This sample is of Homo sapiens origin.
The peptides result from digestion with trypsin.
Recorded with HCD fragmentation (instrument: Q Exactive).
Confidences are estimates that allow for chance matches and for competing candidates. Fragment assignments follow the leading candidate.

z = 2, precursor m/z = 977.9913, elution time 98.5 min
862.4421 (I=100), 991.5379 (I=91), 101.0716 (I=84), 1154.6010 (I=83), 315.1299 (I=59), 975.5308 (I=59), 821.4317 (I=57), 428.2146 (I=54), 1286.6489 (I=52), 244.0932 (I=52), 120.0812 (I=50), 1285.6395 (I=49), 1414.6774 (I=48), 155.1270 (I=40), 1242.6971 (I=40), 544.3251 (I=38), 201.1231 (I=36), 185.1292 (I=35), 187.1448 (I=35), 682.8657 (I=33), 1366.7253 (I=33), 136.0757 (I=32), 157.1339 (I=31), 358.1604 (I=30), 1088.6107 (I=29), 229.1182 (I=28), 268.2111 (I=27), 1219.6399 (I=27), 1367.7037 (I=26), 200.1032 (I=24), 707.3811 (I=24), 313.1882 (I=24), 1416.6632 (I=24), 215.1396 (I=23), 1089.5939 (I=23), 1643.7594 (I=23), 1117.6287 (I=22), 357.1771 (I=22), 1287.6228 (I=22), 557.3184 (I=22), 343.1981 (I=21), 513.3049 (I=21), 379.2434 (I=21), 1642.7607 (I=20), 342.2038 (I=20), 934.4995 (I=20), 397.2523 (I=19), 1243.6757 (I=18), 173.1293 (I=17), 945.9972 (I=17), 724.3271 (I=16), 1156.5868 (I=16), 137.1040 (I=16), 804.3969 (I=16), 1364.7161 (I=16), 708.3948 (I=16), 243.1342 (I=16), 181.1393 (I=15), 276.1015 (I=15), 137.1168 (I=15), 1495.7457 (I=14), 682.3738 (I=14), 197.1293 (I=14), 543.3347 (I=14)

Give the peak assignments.
y1 (155.1270); y2 (268.2111); y3 (397.2523); y4 (544.3251); y5 (707.3811); y6 (821.4317); y7 (934.4995); y8 (991.5379); y9 (1154.6010); y10 (1285.6395); y11 (1414.6774); b2 (185.1292); b3 (313.1882); b4 (428.2146); y1-H2O (137.1168); y3-H2O (379.2434); y6-NH3 (804.3969); a2 (157.1339); AQD internal (315.1299); QDL internal (357.1771); DLE internal (358.1604); Q immonium (101.0716); F immonium (120.0812); Y immonium (136.0757); y10 M+1 (1286.6489)

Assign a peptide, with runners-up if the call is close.
1. IAQDLEMYGINYFEIK(+8.01): 99%

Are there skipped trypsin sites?
None were missed.

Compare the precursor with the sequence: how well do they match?
theoretical_mz=977.9892; error=+2.2 ppm.

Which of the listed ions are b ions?
b2, b3 and b4.

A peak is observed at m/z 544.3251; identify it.
m/z 544.3251, ion y4, the last 4 residues (FEIK), charge 1+.